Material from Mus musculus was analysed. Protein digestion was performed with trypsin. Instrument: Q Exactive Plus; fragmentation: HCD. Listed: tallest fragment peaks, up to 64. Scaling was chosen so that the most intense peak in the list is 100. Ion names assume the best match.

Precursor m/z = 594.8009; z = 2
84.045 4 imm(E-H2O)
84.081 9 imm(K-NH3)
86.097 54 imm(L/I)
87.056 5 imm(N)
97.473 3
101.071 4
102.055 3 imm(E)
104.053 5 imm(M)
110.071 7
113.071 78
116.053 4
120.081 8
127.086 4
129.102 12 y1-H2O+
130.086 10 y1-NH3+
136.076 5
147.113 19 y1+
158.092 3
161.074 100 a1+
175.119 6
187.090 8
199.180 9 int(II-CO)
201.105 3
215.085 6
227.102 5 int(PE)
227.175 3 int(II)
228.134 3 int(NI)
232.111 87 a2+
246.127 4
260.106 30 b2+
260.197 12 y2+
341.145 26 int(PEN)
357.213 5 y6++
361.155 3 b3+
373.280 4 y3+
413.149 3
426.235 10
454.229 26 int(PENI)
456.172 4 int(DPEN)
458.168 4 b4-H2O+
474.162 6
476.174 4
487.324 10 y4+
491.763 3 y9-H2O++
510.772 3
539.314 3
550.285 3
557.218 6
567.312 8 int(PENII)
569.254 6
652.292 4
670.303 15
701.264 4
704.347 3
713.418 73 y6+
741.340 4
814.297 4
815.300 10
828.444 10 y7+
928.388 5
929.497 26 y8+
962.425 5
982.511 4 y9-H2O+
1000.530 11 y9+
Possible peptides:
* (+57.02)-MATDPENIIK, 0.80
* M(+57.02)ATDPENIIK, 0.05
The site of the modification is ambiguous.
From protein: Synaptophysin (Syp, Q62277)
Position in protein: 170-179
Protein's organism: Mus musculus
Observed mass: 1187.587 Da